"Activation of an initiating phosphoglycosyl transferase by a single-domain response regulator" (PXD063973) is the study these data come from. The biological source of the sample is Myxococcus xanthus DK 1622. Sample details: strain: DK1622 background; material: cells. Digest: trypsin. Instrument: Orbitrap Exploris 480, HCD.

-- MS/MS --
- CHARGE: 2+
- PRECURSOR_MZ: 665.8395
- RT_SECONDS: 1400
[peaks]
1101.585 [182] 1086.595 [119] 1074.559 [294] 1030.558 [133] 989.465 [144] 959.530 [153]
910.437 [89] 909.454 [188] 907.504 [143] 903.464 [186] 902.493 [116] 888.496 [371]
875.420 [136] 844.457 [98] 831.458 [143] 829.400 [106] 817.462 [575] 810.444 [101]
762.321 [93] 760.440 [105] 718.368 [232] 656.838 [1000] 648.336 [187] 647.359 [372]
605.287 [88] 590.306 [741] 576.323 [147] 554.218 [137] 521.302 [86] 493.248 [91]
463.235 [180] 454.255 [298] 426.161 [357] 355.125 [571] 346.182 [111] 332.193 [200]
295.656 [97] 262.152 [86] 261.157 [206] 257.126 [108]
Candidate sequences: {"QQDAAGLALMAGGK": 0.99}
Calculated monoisotopic mass: 1329.6711 Da; Precursor mass error: -5.0 ppm; Intensity explained: 54%; Backbone bonds with an ion: 10 of 13; Protein: DUF58 domain-containing protein (MXAN_6611, Q1CXZ4); Position in protein: 117-130; Organism: Myxococcus xanthus; Order taken from the database: G12-K14
Annotated peaks:
* 257.126 = b2
* 261.157 = y3
* 332.193 = y4
* 355.125 = b3-NH3
* 426.161 = b4-NH3
* 463.235 = y5
* 554.218 = b6-NH3
* 576.323 = y6
* 647.359 = y7
* 656.838 = precursor-H2O^2
* 760.440 = y8
* 817.462 = y9
* 888.496 = y10
* 959.530 = y11
* 1074.559 = y12